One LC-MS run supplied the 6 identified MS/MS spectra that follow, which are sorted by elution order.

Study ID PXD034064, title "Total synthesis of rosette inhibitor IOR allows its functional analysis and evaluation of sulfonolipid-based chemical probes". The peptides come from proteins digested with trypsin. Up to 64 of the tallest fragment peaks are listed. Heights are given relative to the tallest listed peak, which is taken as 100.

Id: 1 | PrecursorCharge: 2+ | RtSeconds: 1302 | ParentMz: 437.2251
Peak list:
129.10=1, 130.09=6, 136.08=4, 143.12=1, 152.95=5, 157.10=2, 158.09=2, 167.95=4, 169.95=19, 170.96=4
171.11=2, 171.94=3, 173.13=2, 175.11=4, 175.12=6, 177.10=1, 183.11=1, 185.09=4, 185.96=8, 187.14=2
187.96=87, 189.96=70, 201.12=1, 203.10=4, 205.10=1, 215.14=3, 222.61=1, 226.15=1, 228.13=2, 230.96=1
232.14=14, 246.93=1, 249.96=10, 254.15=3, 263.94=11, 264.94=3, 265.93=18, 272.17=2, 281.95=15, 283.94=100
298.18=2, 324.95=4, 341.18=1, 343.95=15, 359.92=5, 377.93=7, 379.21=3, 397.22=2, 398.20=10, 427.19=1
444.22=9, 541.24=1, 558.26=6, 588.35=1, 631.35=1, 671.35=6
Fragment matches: 175.12 (y1); 232.14 (y2); 444.22 (y4); 222.61 (y4^2); 558.26 (y5); 671.35 (y6); 203.10 (b2); 158.09 (y1-17); 427.19 (y4-17); 541.24 (y5-17); 185.09 (b2-18); 298.18 (b3-18); 175.11 (a2)
Likeliest peptide: TTLNPDGR, probability 90%

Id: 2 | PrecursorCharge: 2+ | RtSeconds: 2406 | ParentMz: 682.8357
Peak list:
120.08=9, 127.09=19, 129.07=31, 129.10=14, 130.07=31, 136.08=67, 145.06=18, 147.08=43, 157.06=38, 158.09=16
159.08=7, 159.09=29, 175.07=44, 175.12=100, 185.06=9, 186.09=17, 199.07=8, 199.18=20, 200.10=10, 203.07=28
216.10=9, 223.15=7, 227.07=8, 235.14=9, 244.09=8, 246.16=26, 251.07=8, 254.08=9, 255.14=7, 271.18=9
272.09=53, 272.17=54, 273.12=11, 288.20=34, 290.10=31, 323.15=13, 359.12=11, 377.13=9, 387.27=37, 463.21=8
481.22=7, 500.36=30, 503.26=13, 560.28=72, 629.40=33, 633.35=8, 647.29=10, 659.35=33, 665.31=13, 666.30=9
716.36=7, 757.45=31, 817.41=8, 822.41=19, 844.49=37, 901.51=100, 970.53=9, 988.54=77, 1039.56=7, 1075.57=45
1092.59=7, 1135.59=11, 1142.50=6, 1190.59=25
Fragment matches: 175.12 (y1); 288.20 (y2); 387.27 (y3); 500.36 (y4); 629.40 (y5); 757.45 (y6); 844.49 (y7); 901.51 (y8); 988.54 (y9); 1075.57 (y10); 1190.59 (y11); 175.07 (b2); 290.10 (b3); 377.13 (b4); 158.09 (y1-17); 271.18 (y2-17); 970.53 (y9-18); 157.06 (b2-18); 272.09 (b3-18); 359.12 (b4-18); 147.08 (a2); 145.06 (int. SG); 185.06 (int. SD-18); 203.07 (int. SD); 216.10 (int. SQ); 273.12 (int. GSQ)
Likeliest peptide: SSDSSGSQEIVLR, probability 99%

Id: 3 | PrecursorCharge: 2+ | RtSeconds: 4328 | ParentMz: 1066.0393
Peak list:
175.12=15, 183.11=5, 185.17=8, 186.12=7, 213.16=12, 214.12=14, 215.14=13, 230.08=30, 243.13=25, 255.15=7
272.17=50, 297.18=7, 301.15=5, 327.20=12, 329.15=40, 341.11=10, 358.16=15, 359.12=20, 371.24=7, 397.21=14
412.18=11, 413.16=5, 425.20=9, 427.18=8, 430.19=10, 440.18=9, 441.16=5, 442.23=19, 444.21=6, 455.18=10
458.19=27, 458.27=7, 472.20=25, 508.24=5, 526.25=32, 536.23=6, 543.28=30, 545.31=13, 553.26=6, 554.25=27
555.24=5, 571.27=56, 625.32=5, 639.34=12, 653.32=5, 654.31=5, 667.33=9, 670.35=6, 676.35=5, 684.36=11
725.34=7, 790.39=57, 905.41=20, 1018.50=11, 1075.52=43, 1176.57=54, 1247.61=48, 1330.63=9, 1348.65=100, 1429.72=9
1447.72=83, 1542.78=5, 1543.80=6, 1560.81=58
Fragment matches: 175.12 (y1); 272.17 (y2); 371.24 (y3); 458.27 (y4); 545.31 (y5); 676.35 (y6); 790.39 (y7); 905.41 (y8); 1018.50 (y9); 1075.52 (y10); 1176.57 (y11); 1247.61 (y12); 1348.65 (y13); 1447.72 (y14); 1560.81 (y15); 243.13 (b2); 358.16 (b3); 472.20 (b4); 571.27 (b5); 684.36 (b6); 255.15 (y2-17); 1330.63 (y13-18); 1429.72 (y14-18); 455.18 (b4-17); 553.26 (b5-18); 554.25 (b5-17); 667.33 (b6-17); 215.14 (a2); 444.21 (a4); 543.28 (a5); 185.17 (int. VI-28); 186.12 (int. NV-28); 213.16 (int. VI); 214.12 (int. NV); 230.08 (int. DN); 327.20 (int. NVI); 329.15 (int. DNV); 341.11 (int. EDN-18); 359.12 (int. EDN); 442.23 (int. DNVI); 458.19 (int. EDNV)
Likeliest peptide: LEDNVIVTATGIDNMSSVPR, probability 99%

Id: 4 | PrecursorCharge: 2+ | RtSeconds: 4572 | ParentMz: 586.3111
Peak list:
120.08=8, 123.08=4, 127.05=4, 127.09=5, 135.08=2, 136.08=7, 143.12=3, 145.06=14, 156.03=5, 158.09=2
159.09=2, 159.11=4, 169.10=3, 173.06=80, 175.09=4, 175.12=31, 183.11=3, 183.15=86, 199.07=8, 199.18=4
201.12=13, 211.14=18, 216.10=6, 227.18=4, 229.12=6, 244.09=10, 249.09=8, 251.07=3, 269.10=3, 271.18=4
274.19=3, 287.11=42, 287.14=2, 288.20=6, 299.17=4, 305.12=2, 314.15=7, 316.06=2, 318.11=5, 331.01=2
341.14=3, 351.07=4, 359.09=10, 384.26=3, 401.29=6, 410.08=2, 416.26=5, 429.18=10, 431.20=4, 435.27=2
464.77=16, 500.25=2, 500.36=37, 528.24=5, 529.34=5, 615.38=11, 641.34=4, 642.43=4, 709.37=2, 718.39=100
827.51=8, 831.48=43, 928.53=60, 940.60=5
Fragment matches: 175.12 (y1); 288.20 (y2); 401.29 (y3); 500.36 (y4); 615.38 (y5); 718.39 (y6); 831.48 (y7); 928.53 (y8); 464.77 (y8^2); 173.06 (b2); 244.09 (b3); 341.14 (b4); 158.09 (y1-17); 271.18 (y2-17); 384.26 (y3-17); 145.06 (a2); 216.10 (a3); 169.10 (int. AP); 183.15 (int. PI-28); 199.18 (int. LL-28); 211.14 (int. PI); 227.18 (int. LL); 314.15 (int. PIC); 318.11 (int. CDV); 429.18 (int. PICD); 431.20 (int. ICDV); 528.24 (int. PICDV); 641.34 (int. PICDVL)
Likeliest peptide: DGAPICDVLLR, probability 90%

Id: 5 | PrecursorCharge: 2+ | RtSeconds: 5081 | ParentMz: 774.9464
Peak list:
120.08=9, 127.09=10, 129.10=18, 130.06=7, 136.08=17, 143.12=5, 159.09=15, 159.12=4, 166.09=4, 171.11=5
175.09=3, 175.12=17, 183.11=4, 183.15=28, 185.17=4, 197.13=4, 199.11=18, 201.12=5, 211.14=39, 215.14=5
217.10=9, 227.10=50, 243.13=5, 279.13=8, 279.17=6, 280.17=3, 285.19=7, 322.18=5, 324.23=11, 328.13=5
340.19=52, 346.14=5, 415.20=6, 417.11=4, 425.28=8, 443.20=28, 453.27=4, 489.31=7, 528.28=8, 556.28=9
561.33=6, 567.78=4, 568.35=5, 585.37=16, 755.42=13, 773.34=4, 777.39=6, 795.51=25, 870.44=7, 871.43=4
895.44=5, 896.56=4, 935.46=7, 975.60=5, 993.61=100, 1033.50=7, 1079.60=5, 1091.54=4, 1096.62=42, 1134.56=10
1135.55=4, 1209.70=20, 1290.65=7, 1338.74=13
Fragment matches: 175.12 (y1); 585.37 (y5); 795.51 (y7); 896.56 (y8); 993.61 (y9); 1096.62 (y10); 1209.70 (y11); 1338.74 (y12); 211.14 (b2); 340.19 (b3); 453.27 (b4); 556.28 (b5); 568.35 (y5-17); 975.60 (y9-18); 1079.60 (y10-17); 322.18 (b3-18); 183.15 (a2); 425.28 (a4); 528.28 (a5); 171.11 (int. PT-28); 183.11 (int. LS-18); 199.11 (int. PT); 201.12 (int. LS); 215.14 (int. EL-28); 217.10 (int. LC); 227.10 (int. PE); 243.13 (int. EL); 324.23 (int. IPI); 328.13 (int. ELC-18); 346.14 (int. ELC); 415.20 (int. LCPT); 443.20 (int. PELC)
Likeliest peptide: LPELCPTPIPILSR, probability 90%

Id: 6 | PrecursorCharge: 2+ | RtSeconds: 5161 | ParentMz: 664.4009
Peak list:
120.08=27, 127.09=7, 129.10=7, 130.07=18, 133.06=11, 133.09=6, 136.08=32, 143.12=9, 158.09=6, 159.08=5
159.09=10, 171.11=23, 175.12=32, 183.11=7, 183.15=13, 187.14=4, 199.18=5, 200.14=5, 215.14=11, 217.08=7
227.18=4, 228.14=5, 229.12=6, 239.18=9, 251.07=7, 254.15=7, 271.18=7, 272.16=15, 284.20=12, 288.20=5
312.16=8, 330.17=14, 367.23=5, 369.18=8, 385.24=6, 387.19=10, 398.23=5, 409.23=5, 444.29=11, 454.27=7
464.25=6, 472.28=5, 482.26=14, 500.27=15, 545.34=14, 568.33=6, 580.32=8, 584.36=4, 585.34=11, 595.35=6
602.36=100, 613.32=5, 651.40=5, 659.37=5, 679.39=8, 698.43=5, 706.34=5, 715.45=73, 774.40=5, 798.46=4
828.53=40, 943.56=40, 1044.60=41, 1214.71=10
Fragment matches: 175.12 (y1); 288.20 (y2); 444.29 (y4); 545.34 (y5); 602.36 (y6); 715.45 (y7); 828.53 (y8); 943.56 (y9); 472.28 (y9^2); 1044.60 (y10); 1214.71 (y12); 171.11 (b2); 284.20 (b3); 385.24 (b4); 500.27 (b5); 158.09 (y1-17); 271.18 (y2-17); 584.36 (y6-18); 367.23 (b4-18); 482.26 (b5-18); 595.35 (b6-18); 143.12 (a2); 159.08 (int. GT); 187.14 (int. LT-28); 199.18 (int. LI-28); 215.14 (int. LT); 217.08 (int. TD); 227.18 (int. LI); 229.12 (int. DL); 312.16 (int. LTD-18); 330.17 (int. LTD); 387.19 (int. GLTD)
Likeliest peptide: LGLTDLIGTGVLR, probability 99%